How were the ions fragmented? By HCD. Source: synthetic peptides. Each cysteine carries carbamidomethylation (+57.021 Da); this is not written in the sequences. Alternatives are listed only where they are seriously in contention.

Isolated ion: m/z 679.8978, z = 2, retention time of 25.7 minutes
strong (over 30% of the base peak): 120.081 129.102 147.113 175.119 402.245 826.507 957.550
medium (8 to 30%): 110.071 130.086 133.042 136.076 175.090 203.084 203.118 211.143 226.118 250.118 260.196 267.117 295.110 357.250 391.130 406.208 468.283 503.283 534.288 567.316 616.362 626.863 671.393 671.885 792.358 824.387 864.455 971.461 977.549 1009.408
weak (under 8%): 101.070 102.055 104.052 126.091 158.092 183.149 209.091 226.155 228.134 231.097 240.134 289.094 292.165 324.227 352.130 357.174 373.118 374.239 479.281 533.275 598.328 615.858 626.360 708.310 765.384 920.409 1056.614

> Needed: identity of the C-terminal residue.
Arginine [R].

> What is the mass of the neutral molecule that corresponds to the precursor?
First m/z − 1.00728, then × 2: 1357.781 Da.

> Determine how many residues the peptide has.
Its length is 11 residues.

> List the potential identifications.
{"KPRLVFTDVQR": 0.99}

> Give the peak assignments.
175.119 y1 | 402.245 y3 | 765.384 y6 | 864.455 y7 | 977.549 y8 | 567.316 y9^2+ | 615.858 y10^2+ | 226.155 b2 | 957.550 b8 | 479.281 b8^2+ | 1056.614 b9 | 158.092 y1-NH3 | 671.393 p-NH3^2+ | 101.070 Q immonium | 120.081 F immonium

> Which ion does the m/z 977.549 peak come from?
That peak, m/z 977.549, is y8: the last 8 residues (LVFTDVQR), charge 1+.

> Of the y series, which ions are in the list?
y1, y3, y6, y7, y8, y9 and y10.